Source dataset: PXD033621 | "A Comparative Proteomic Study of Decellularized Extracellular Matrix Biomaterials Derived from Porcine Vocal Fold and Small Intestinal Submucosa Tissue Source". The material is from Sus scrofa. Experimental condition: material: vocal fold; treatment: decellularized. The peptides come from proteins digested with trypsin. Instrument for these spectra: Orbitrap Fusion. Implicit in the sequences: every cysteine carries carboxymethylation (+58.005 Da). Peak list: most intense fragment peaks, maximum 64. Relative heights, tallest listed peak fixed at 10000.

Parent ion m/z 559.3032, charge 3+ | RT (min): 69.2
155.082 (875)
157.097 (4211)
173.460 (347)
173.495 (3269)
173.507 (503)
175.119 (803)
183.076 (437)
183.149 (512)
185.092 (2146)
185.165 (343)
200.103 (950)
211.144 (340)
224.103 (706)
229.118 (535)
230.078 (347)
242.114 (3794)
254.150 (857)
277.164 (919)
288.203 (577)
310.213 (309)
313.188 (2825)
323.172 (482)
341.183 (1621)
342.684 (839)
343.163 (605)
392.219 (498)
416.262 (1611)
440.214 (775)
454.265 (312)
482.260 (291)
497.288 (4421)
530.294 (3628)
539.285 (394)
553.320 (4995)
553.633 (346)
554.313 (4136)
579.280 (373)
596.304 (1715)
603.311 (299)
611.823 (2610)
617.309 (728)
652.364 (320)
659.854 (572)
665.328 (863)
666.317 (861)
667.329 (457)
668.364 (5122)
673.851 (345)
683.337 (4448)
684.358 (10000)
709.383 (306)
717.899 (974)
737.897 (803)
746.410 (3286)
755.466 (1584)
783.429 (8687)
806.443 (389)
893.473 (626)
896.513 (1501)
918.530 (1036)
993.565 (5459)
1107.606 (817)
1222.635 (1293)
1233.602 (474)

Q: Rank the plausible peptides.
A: SPGVIDNPLVMHQLR
Est. probability: 0.99

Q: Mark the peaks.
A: y5 (684.36); y6 (783.43); y8 (993.57); y11²⁺ (668.36); y4 (553.32); b7 (683.34); y8²⁺ (497.29); a2 (157.10); y9²⁺ (554.31); b3 (242.11); y14³⁺ (530.29); y13²⁺ (746.41); a4 (313.19); y10²⁺ (611.82); b2 (185.09); internal PGVIDN (596.30); b4 (341.18); y3 (416.26); y7 (896.51); y10 (1222.64); y12²⁺ (717.90); y4²⁺ (277.16); internal PG (155.08); b7-H2O (665.33); internal PGV (254.15); y5²⁺ (342.68); y9 (1107.61); y1 (175.12); y13-NH3²⁺ (737.90); internal IDNP (440.21); b3-H2O (224.10); b9 (893.47); internal IDN (343.16); y2 (288.20); y11-NH3²⁺ (659.85); internal ID (229.12); internal PL-CO (183.15); y6²⁺ (392.22); b4-H2O (323.17); y5-NH3 (667.33); internal DN (230.08); prec-NH3³⁺ (553.63); internal PL (211.14); b5 (454.27); internal PLV (310.21); y12-NH3²⁺ (709.38); y10-NH3²⁺ (603.31); internal PGVID (482.26)